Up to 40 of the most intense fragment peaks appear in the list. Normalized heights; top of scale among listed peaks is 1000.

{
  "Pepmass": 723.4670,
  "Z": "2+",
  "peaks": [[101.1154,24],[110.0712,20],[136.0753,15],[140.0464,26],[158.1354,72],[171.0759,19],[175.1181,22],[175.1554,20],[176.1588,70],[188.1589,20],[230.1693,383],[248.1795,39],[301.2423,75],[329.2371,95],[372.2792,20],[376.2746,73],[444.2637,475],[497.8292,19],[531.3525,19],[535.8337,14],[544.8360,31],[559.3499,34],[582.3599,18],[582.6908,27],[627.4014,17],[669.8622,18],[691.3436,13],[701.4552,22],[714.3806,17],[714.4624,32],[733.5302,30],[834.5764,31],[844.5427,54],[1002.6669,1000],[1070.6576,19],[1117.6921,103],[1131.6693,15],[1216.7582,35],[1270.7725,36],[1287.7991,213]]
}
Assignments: y1 +K[TMT6plex] at 376.2746, y2 +K[TMT6plex] at 733.5302, y3 +T at 834.5764, y5 +PA at 1002.6669, y6 +D at 1117.6921, y6++ at 559.3499, b1 +[TMT6plex]-V at 329.2371, b2 +D at 444.2637, b6 at 1070.6576, b6++ at 535.8337, a1 at 301.2423, prec-H2O++ at 714.4624, PATK[TMT6plex] internal at 627.4014, whole tag at 230.1693
Ranking:
1. [TMT6plex]-VDPATK[TMT6plex]K[TMT6plex] (prob. 98%)
Share of listed intensity explained: 72% | Stretches of unproven order: P3-A4

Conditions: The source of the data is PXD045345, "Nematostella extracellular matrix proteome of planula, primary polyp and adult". The sample was prepared from Nematostella vectensis. Sample conditions: material: decellularized mesoglea (extracellular matrix). Proteins were subjected to digestion with trypsin. MS used: Q Exactive.